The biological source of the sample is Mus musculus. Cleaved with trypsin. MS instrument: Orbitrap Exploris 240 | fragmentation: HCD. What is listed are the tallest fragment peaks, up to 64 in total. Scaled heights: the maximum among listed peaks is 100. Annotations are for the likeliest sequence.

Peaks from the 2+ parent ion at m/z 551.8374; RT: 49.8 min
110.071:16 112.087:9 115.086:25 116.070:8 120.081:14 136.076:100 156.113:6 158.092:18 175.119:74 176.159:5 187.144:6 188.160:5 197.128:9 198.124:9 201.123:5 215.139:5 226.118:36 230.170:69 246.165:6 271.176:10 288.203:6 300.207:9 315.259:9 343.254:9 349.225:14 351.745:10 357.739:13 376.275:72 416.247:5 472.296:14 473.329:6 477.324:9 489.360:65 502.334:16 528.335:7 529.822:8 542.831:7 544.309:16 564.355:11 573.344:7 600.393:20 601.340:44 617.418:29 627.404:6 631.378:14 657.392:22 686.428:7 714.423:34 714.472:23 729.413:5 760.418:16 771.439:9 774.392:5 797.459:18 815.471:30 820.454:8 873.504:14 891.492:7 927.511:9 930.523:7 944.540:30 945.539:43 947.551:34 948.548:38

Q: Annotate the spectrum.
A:
175.119 y1 +R
288.203 y2 +L
502.334 y4 +LT
631.378 y5 +E
760.418 y6 +E
343.254 b1 +(tmt)-L
472.296 b2 +E
601.340 b3 +E
714.423 b4 +L
815.471 b5 +T
158.092 y1-NH3
271.176 y2-NH3
797.459 b5-H2O
315.259 a1
573.344 a3
686.428 a4
542.831 prec-H2O++
112.087 imm. R-NH3
230.170 cleaved tag

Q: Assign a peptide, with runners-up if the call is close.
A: (tmt)-LEELTLR 0.99